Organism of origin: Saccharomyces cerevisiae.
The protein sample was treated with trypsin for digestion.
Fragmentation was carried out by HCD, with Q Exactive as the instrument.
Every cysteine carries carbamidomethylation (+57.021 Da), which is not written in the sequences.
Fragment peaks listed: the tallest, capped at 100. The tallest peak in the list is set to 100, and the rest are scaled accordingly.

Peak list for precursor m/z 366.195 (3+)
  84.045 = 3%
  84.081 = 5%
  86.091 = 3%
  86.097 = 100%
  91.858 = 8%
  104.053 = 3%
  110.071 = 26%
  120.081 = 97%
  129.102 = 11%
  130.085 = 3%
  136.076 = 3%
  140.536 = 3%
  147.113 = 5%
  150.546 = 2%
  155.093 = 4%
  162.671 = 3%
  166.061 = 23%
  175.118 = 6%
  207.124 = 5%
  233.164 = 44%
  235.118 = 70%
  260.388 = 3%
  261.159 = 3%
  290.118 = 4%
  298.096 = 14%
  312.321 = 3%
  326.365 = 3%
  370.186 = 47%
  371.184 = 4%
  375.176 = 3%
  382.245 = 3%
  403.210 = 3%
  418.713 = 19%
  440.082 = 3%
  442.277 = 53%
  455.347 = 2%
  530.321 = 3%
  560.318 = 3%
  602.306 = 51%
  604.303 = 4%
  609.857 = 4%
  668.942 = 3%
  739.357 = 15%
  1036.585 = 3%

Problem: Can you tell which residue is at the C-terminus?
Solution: Arginine, R.

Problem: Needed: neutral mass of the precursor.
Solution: In daltons, 1095.563, from (m/z − 1.00728) × 3.

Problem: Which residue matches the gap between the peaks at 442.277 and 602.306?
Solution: It works out to 160.029, which fits cysteine (C) with carbamidomethylation (residue mass 160.031).

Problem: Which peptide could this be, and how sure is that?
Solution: LFPHCPLGR (0.99)

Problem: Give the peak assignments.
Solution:
ion	m/z
immonium L/I	86.097
immonium F	120.081
internal PH	235.118
y4	442.277
y5	602.306
y6^2	370.186
a2	233.164
immonium H	110.071
y7^2	418.713
y6	739.357
internal HC	298.096
y1	175.118
internal PH-28	207.124
b2	261.159

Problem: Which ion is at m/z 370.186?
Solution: Ion: y6^2. m/z: 370.186. Corresponds to the last 6 residues (HCPLGR), charge 2+.